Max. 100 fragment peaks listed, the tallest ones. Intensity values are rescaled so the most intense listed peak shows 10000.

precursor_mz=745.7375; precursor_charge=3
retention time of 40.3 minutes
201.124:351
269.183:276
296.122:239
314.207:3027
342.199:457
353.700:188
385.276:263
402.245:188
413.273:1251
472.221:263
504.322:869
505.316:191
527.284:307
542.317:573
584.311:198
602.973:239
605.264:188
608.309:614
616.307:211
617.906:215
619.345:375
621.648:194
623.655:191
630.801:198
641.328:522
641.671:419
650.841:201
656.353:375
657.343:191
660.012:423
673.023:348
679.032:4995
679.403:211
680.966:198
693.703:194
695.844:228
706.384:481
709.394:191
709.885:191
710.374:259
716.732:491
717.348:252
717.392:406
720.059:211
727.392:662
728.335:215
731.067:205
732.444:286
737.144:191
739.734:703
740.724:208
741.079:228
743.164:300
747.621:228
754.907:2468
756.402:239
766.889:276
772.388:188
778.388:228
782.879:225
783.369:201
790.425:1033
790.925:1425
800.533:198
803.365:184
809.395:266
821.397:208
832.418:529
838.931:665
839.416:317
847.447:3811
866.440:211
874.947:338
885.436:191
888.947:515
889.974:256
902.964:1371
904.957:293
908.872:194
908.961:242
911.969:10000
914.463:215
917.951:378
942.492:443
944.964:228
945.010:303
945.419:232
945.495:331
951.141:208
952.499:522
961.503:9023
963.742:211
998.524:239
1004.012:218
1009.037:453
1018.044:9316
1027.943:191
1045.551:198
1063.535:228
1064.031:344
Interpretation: SILVENAPHGDKEILDMLIK
Confidence: 99%
Mods: none | Precursor error: -3.3 ppm | Backbone bonds with an ion: 11 of 19 | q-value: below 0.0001
Peak assignments: {"911.969": "y(16)++", "1018.044": "y(18)++", "961.503": "b(9)", "679.032": "y(18)+++", "847.447": "y(15)++", "314.207": "b(3)", "754.907": "y(13)++", "790.925": "y(14)++ iso1", "902.964": "y(16)-H2O++", "413.273": "b(4)", "790.425": "y(14)++", "504.322": "y(4)", "739.734": "p-H2O+++", "838.931": "y(15)-NH3++", "727.392": "b(7)", "542.317": "b(5)", "952.499": "y(17)-H2O++", "706.384": "y(12)++", "342.199": "LVE internal", "1009.037": "y(18)-H2O++", "619.345": "y(5)", "656.353": "b(6)", "201.124": "b(2)", "710.374": "b(7)-NH3", "695.844": "b(13)++", "866.440": "b(16)++", "709.394": "b(7)-H2O"}

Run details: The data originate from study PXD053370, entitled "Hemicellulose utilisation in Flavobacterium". The sample was obtained from Flavobacterium sp. F52. Proteins were digested with trypsin. Run on Orbitrap Fusion.